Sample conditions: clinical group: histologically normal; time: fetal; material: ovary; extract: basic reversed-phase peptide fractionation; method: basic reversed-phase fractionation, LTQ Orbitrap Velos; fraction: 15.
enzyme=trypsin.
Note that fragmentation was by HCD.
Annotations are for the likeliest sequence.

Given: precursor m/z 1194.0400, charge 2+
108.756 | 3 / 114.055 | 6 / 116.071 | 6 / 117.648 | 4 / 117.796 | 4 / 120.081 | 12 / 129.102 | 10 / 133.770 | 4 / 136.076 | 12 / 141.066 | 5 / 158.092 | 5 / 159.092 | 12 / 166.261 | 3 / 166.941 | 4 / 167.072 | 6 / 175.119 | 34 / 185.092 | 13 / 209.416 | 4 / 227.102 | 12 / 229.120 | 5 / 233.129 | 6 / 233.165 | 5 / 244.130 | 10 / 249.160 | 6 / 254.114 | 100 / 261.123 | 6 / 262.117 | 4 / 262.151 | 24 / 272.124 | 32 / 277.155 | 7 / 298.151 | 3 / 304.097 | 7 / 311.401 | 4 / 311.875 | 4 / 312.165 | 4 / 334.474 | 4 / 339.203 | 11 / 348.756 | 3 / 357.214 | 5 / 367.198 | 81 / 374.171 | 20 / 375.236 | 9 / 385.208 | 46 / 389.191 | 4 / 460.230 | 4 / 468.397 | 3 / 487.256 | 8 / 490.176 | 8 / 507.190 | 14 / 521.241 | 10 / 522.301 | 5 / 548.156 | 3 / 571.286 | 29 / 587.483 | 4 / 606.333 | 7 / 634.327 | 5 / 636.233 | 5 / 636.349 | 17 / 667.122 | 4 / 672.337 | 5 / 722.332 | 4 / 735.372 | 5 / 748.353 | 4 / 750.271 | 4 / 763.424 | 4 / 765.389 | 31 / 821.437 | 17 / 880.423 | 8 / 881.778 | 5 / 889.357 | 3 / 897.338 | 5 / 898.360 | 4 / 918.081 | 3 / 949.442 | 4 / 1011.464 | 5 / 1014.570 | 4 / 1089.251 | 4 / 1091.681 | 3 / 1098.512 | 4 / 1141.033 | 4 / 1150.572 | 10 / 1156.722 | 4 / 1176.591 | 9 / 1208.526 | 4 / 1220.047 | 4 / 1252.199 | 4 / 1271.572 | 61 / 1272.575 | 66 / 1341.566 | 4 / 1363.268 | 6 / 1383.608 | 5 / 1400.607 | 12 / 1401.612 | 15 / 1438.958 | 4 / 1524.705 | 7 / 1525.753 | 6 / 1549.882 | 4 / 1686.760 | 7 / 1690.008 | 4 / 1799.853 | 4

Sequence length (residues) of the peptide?
20 residues long.

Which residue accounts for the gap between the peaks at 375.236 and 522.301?
Difference 147.065, in line with phenylalanine (F) (residue mass 147.068).

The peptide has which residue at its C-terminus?
Arginine, symbol R.

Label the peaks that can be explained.
175.119 is y1 +R, 262.151 is y2 +S, 375.236 is y3 +I, 522.301 is y4 +F, 636.349 is y5 +N, 765.389 is y6 +E, 880.423 is y7 +D, 1011.464 is y8 +M, 1271.572 is y10 +PY, 1400.607 is y11 +E, 114.055 is b1 +(+42.01)-A, 185.092 is b2 +A, 272.124 is b3 +S, 385.208 is b4 +L, 571.286 is b5 +W, 158.092 is y1-NH3, 254.114 is b3-H2O, 367.198 is b4-H2O, 244.130 is a3, 357.214 is a4, 227.102 is int(EP), 229.120 is int(DL), 233.129 is int(PY-CO), 261.123 is int(PY), 262.117 is int(NF), 304.097 is int(MGD), 490.176 is int(WMGD), 507.190 is int(PYMD), 636.233 is int(PYMDE), 750.271 is int(PYMDEN), 120.081 is immonium F, 136.076 is immonium Y, 159.092 is immonium W, 1272.575 is y10 13C, 1401.612 is y11 13C

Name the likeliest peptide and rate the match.
(+42.01)-AASLWMGDLEPYMDENFISR [99%]

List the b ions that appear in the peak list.
b1, b2, b3, b4 and b5.

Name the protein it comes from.
tRNA selenocysteine 1-associated protein 1 (TRNAU1AP, Q9NX07), residues 2 to 21.